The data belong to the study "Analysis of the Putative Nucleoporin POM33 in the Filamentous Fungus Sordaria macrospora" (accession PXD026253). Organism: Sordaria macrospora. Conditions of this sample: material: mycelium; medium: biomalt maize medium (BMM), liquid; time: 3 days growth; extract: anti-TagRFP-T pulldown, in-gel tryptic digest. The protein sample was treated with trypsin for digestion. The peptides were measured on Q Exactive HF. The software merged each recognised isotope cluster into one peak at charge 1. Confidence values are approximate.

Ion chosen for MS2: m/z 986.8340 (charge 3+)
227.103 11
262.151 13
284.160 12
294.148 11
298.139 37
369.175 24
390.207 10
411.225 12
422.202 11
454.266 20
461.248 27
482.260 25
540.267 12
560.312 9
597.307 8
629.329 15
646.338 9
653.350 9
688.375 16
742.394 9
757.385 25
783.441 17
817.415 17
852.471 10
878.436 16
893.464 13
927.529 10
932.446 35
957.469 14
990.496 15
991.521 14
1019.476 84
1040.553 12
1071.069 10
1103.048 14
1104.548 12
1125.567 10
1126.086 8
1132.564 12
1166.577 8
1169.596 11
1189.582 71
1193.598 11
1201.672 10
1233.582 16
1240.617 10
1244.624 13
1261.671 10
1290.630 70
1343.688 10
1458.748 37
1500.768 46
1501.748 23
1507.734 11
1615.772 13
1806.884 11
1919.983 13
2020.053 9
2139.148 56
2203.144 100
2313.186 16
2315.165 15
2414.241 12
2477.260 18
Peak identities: 262.15 -> y2; 390.21 -> y3; 461.25 -> y4; 560.31 -> y5; 688.38 -> y6; 817.42 -> y7; 932.45 -> y8; 1019.48 -> y9; 1132.56 -> y10; 1189.58 -> y11; 1290.63 -> y12; 1500.77 -> y14; 1040.55 -> b10; 1458.75 -> b14; 1240.62 -> b24-H2O(2+); 369.18 -> internal-GVDP; 540.27 -> internal-PVDEV; 653.35 -> internal-PVDEVL
Sequence: AKPVDEVLSTFGVDPITGLSDEQVAQSR
P(correct): 90%
Next best: none
Modified residues: none | Calculated mass: 2957.4982 Da | Mass error: -6.1 ppm | Share of listed intensity explained: 41% | Backbone bonds with an ion: 13 of 27 | Protein's organism: Sordaria macrospora | Residues whose order the peaks leave open: A1-T10, F11-D14, P15-I16, S27-R28